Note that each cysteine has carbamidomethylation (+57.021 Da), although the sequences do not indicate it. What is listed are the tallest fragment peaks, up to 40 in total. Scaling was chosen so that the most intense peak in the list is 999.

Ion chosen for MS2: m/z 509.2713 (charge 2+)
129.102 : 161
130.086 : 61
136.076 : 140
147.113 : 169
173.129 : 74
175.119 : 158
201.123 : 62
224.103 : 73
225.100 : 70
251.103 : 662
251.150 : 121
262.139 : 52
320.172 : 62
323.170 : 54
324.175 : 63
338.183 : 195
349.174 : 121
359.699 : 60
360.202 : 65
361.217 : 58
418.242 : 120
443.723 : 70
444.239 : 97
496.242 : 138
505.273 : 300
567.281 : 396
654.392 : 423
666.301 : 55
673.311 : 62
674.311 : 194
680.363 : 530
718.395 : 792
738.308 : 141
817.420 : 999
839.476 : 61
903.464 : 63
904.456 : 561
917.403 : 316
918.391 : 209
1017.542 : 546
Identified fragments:
147.113 → y(1)
262.139 → y(2)
349.174 → y(3)
496.242 → y(4)
567.281 → y(5)
680.363 → y(6)
817.420 → y(7)
904.456 → y(8)
201.123 → b(2)
338.183 → b(3)
129.102 → y(1)-H2O
130.086 → y(1)-NH3
443.723 → y(8)-H2O++
320.172 → b(3)-H2O
173.129 → a(2)
1017.542 → parent
225.100 → int(SH)
251.150 → int(HL)
Suggested sequence: LSHLAFSDK
Estimated probability: 99%
Not ruled out: none
Modifications: none; Chemical formula: C46H72N12O14; Error: -1.0 ppm; Cleavages seen: 8 of 8; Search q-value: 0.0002; Order taken from the database: none

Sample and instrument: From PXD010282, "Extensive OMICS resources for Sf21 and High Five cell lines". The study covers Spodoptera frugiperda and Trichoplusia ni. The sample: strain: High Five; material: cells; extract: tryptic peptides, high pH reversed-phase prefractionated; method: MaxQuant Andromeda peak list, HCD FTMS. Digestion was done with trypsin. Fragments with a clear isotope pattern were recalculated as singly charged ions.